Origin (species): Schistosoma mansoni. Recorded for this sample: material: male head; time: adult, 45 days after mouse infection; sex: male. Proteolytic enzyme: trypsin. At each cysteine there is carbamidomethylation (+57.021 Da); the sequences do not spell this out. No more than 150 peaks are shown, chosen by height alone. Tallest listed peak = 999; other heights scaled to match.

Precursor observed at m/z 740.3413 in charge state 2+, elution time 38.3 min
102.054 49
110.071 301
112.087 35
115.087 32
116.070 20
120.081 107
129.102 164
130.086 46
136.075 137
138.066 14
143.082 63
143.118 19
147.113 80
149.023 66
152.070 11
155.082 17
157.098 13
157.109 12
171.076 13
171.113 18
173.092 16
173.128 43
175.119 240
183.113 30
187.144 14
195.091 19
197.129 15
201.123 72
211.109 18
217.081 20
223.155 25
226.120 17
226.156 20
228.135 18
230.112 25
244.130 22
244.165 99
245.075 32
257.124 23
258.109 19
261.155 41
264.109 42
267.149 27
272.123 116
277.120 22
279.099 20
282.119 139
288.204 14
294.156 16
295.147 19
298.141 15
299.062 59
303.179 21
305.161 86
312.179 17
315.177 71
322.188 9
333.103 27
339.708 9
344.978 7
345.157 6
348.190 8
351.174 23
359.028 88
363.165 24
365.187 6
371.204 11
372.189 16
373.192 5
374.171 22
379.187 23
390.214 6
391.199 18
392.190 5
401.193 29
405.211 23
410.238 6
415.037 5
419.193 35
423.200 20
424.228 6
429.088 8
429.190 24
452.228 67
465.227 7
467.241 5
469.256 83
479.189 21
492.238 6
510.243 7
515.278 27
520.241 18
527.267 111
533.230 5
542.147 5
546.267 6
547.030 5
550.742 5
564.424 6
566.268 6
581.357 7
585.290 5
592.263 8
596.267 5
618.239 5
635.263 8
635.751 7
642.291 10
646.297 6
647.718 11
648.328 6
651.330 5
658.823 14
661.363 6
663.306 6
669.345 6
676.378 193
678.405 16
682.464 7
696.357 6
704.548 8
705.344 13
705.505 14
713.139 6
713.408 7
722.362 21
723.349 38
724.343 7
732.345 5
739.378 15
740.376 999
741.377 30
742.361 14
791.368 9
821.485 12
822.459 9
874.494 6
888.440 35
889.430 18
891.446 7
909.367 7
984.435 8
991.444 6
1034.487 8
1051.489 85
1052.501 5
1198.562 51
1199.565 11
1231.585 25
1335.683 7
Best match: SGHFYFVDHNTR
How sure: firm, 99%
Chemical formula: C67H90N20O19 | Error: -0.7 ppm | Bonds covered: 7 of 11 | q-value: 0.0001 | Protein's organism: Schistosoma mansoni | Residues whose order the peaks leave open: S1-H3, F6-V7, N10-T11
Peak assignments:
imm H 110.071
imm R-NH3 112.087
imm F 120.081
imm Y 136.075
y1-H2O 157.109
y1 175.119
b3-H2O 264.109
b3 282.119
y3 390.214
a4 401.193
b4 429.190
y4-NH3 510.243
y4 527.267
b5 592.263
y5 642.291
y6-H2O 723.349
y6-NH3 724.343
y7 888.440
y8-NH3 1034.487
y8 1051.489
y8 M+1 1052.501
y9 1198.562
y9 M+1 1199.565